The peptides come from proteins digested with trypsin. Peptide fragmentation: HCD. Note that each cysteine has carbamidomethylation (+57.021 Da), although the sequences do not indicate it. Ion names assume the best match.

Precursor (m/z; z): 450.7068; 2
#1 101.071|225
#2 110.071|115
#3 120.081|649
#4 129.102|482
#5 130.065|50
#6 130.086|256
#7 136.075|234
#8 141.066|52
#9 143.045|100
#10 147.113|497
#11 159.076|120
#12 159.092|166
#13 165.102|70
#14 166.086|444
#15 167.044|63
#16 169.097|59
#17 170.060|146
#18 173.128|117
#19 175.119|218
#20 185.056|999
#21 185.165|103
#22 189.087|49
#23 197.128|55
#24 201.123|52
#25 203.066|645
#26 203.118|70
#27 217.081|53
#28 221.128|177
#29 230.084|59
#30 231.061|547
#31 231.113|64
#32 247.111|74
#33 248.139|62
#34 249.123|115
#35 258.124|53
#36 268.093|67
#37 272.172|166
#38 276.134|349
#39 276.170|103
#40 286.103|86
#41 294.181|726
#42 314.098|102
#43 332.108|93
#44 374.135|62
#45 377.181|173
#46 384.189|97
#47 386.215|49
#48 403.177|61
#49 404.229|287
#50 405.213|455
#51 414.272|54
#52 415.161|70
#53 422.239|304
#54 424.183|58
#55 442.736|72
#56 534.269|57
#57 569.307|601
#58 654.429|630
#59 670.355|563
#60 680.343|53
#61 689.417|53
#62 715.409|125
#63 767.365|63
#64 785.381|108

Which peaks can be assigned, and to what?
y1 +K (147.11), y2 +F (294.18), y3 +Q (422.24), y4 +F (569.31), y5 +T (670.36), y6 +D (785.38), b2 +DD (231.06), b3 +T (332.11), y1-H2O (129.10), y1-NH3 (130.09), y2-H2O (276.17), y3-H2O (404.23), y3-NH3 (405.21), y6-H2O (767.37), y6-H2O++ (384.19), b3-H2O (314.10), a2 (203.07), int DT-CO (189.09), int DT (217.08), int TF-CO (221.13), int TF-H2O (231.11), int FQ-CO (248.14), int TF (249.12), int FQ (276.13), int TFQ (377.18), imm(Q) (101.07), imm(F) (120.08)

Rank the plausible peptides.
  DDTFQFK 99%